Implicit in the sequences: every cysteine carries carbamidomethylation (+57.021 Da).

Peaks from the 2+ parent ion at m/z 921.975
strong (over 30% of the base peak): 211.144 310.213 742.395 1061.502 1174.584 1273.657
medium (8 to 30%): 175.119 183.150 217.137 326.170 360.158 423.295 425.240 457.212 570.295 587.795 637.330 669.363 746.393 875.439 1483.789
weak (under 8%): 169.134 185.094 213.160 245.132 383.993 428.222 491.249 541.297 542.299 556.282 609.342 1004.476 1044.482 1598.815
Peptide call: IMDPLVIGEEHYTVAR (confidence 99%)
Modifications: none | Intensity explained: 94% | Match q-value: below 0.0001 | Species: Caulobacter vibrioides | Order not fixed by the main ion series: I1-M2, H11-A15
Annotation: 175.119: y1, 183.150: int PL-28, 211.144: int PL, 213.160: int LV, 217.137: a2, 245.132: b2, 310.213: int PLV, 326.170: int DPL, 360.158: b3, 423.295: int PLVI, 425.240: int DPLV, 457.212: b4, 542.299: a5, 570.295: b5, 587.795: y10^2, 637.330: y11^2, 669.363: b6, 742.395: y13^2, 746.393: y6, 875.439: y7, 1004.476: y8, 1044.482: y9-17, 1061.502: y9, 1174.584: y10, 1273.657: y11, 1483.789: y13, 1598.815: y14

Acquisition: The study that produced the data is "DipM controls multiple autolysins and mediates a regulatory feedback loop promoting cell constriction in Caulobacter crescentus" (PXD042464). Species of origin: Caulobacter vibrioides. Recorded for this sample: strain: NA1000 derivative; material: cells; extract: anti-FLAG co-immunoprecipitation after formaldehyde crosslinking. The protease used was trypsin. MS/MS on Q Exactive Plus, fragmentation by HCD.